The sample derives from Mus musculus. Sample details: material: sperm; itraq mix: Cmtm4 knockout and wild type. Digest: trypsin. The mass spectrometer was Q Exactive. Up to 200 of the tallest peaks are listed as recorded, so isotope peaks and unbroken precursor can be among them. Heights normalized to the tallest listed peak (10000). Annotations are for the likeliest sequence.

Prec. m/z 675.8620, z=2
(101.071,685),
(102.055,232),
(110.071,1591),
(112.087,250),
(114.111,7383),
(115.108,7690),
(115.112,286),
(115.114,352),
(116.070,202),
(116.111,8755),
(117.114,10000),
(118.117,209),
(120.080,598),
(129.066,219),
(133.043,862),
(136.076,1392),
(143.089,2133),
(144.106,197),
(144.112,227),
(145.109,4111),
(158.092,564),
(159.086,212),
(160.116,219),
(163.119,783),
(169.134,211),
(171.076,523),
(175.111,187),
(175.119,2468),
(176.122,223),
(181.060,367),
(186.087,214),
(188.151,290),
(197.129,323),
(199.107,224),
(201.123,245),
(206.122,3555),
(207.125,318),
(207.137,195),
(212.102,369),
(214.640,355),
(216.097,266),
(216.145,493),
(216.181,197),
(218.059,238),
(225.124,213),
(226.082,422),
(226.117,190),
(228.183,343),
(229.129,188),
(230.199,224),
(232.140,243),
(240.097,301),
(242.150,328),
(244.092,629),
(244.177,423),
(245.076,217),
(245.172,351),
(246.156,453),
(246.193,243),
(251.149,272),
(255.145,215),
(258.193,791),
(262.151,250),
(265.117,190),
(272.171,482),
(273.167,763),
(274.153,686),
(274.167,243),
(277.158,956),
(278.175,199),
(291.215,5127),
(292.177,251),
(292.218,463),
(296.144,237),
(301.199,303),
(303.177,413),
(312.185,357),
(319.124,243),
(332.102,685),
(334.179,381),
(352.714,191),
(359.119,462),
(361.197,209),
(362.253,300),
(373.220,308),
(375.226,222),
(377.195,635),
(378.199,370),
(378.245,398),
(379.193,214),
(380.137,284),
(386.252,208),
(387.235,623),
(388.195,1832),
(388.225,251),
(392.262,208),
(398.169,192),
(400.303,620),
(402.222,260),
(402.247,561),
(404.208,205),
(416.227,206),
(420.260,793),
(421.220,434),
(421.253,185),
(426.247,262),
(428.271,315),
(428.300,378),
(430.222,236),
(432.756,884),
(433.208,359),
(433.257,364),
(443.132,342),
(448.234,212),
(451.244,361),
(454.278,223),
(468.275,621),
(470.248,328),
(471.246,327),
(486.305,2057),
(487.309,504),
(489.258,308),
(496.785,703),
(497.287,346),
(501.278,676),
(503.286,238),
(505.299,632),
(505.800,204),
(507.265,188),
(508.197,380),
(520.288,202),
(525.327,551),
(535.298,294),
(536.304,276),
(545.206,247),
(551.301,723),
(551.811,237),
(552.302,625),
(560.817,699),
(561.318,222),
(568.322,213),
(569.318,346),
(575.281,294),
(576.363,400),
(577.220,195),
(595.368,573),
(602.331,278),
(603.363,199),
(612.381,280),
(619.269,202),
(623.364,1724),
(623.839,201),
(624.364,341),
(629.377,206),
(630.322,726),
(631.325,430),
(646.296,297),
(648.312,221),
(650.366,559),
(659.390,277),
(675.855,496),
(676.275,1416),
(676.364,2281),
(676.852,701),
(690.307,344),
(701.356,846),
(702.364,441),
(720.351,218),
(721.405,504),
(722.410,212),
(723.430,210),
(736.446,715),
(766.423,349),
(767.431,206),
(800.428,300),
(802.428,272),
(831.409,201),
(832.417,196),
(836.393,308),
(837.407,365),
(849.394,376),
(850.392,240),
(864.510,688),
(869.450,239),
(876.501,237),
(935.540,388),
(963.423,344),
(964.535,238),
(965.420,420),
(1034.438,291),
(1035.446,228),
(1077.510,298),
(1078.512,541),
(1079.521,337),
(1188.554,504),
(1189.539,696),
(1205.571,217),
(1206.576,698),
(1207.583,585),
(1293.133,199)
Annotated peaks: 101.071 -> imm. Q, 102.055 -> imm. E, 114.111 -> reporter ion, 115.108 -> reporter ion, 115.112 -> reporter ion, 115.114 -> reporter ion, 116.111 -> reporter ion, 117.114 -> reporter ion, 118.117 -> reporter ion M+1, 145.109 -> whole tag, 245.172 -> a1+, 273.167 -> b1+, 291.215 -> y1+, 292.218 -> y1+ M+1, 388.195 -> b2+, 402.247 -> y2-H2O+, 420.260 -> y2+, 501.278 -> b3+, 551.301 -> y3+, 602.331 -> a4+, 630.322 -> b4+, 631.325 -> b4+ M+1, 650.366 -> y4+, 701.356 -> b5+, 702.364 -> b5+ M+1, 721.405 -> y5+, 722.410 -> y5+ M+1, 800.428 -> b6+
Call: (itraq4)-QDIEAVMEK(itraq4)
Match confidence: 99%
Modified residues: an iTRAQ 4-plex tag on the N-terminus and an iTRAQ 4-plex tag on K9
Molecular formula: C52[13C]6H99N13[15N]2O19S
Share of listed intensity explained: 42%
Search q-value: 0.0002
Protein: Golgi-associated RAB2B interactor protein 3 (Garin3, Q5STT6)